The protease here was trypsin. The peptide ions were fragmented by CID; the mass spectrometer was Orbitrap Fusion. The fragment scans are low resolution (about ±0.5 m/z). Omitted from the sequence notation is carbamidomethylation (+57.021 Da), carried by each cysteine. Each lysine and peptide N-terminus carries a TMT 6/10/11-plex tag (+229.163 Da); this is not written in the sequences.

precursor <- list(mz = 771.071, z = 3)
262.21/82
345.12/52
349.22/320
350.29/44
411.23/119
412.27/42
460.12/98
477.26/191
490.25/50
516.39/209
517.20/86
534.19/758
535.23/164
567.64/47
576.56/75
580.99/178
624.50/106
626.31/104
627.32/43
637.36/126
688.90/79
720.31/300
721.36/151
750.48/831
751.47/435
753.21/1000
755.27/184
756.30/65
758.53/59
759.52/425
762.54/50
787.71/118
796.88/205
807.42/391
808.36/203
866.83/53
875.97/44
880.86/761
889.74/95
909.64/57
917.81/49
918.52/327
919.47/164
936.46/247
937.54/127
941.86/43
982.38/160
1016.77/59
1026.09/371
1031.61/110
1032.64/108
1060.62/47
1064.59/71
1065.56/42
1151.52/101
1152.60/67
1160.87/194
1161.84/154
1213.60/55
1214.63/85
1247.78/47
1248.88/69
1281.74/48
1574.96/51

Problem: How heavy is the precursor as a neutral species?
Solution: In daltons, 2310.191, from (m/z − 1.00728) × 3.

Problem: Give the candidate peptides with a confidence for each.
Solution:
#1 FIFIPALESQESWGQSSR (confidence 0.99)

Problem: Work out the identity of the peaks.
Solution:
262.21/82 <y2+>
345.12/52 <unassigned>
349.22/320 <y3+>
350.29/44 <y3+ M+1>
411.23/119 <unassigned>
412.27/42 <unassigned>
460.12/98 <unassigned>
477.26/191 <y4+>
490.25/50 <b2+>
516.39/209 <b7++ or y5-H2O+>
517.20/86 <unassigned>
534.19/758 <y5+>
535.23/164 <y5+ M+1>
567.64/47 <unassigned>
576.56/75 <y10++>
580.99/178 <b8++>
624.50/106 <b9++>
626.31/104 <unassigned>
627.32/43 <unassigned>
637.36/126 <b3+>
688.90/79 <unassigned>
720.31/300 <y6+>
721.36/151 <y6+ M+1>
750.48/831 <b4+>
751.47/435 <b4+ M+1>
753.21/1000 <b11++>
755.27/184 <unassigned>
756.30/65 <unassigned>
758.53/59 <unassigned>
759.52/425 <unassigned>
762.54/50 <unassigned>
787.71/118 <b12-H2O++>
796.88/205 <b12++>
807.42/391 <y7+>
808.36/203 <y7+ M+1>
866.83/53 <unassigned>
875.97/44 <unassigned>
880.86/761 <unassigned>
889.74/95 <b13++>
909.64/57 <unassigned>
917.81/49 <unassigned>
918.52/327 <unassigned>
919.47/164 <unassigned>
936.46/247 <y8+>
937.54/127 <y8+ M+1>
941.86/43 <unassigned>
982.38/160 <b15++>
1016.77/59 <b16-H2O++>
1026.09/371 <unassigned>
1031.61/110 <b7+>
1032.64/108 <unassigned>
1060.62/47 <unassigned>
1064.59/71 <y9+>
1065.56/42 <y9+ M+1>
1151.52/101 <y10+>
1152.60/67 <y10+ M+1>
1160.87/194 <unassigned>
1161.84/154 <unassigned>
1213.60/55 <unassigned>
1214.63/85 <unassigned>
1247.78/47 <b9+>
1248.88/69 <unassigned>
1281.74/48 <unassigned>
1574.96/51 <unassigned>

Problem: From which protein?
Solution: Dynein heavy chain 5 (PAPYR_5946, A0ABQ8UM14), residues 156 to 173.

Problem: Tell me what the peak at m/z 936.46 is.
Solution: The signal at m/z 936.46 corresponds to y8+, namely the last 8 residues (ESWGQSSR), charge 1+.

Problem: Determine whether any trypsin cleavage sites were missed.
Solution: It has none.

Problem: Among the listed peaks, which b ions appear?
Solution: b2, b3, b4, b7, b8, b9, b11, b12, b13 and b15.